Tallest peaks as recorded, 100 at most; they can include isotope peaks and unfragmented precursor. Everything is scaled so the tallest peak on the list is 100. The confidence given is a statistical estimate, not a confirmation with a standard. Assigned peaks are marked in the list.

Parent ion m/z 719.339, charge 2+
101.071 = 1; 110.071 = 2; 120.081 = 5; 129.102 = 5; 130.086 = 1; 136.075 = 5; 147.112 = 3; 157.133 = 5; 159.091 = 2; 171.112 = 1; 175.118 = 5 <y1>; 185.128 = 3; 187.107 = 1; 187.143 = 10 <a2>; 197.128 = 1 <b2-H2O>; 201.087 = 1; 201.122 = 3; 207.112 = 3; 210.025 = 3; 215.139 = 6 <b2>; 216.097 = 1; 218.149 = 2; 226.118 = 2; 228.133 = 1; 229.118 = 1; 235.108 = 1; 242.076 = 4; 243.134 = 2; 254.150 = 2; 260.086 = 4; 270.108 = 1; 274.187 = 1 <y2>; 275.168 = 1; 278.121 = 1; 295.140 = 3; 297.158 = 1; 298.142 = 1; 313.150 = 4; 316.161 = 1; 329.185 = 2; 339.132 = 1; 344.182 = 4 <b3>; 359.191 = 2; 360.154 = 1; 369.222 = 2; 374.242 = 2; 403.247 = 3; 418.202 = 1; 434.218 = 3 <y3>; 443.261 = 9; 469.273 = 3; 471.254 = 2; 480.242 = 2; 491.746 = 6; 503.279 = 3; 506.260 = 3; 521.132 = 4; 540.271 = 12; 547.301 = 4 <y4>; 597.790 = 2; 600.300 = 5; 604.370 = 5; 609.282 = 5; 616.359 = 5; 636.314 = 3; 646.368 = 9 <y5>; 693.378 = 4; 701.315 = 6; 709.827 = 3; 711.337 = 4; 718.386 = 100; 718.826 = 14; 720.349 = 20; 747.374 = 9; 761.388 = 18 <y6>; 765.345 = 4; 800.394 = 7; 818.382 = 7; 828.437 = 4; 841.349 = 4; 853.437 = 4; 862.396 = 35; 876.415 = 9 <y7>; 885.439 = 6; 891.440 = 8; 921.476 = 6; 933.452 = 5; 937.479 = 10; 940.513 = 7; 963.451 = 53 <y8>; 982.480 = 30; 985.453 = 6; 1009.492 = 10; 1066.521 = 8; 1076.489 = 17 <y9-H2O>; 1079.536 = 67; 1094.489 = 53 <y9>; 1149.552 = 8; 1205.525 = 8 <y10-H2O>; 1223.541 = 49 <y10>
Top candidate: TLEMSDDVLC[Carbamidomethyl]VR
ID confidence: 99%
Also possible: none found
Mods: carbamidomethylation on C10
Molecular formula: C58H100N16O22S2
Share of listed intensity explained: 31%
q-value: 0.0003
Protein match: Small-subunit processome Utp12 domain-containing protein (PPAR00522_LOCUS7549, A0A7S0USY5)
Residues: 14-25

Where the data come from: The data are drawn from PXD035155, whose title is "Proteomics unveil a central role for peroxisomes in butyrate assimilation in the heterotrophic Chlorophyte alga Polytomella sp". Taxon: Polytomella sp. SAG 198.80. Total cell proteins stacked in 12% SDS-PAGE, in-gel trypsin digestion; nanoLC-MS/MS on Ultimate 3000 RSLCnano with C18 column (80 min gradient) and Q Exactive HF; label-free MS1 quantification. The sample: strain: SAG 198.80; material: cells; medium: HBP medium with butyrate (1 gC/L); time: exponential growth phase. Digestion was done with trypsin. Instrument | Q Exactive HF.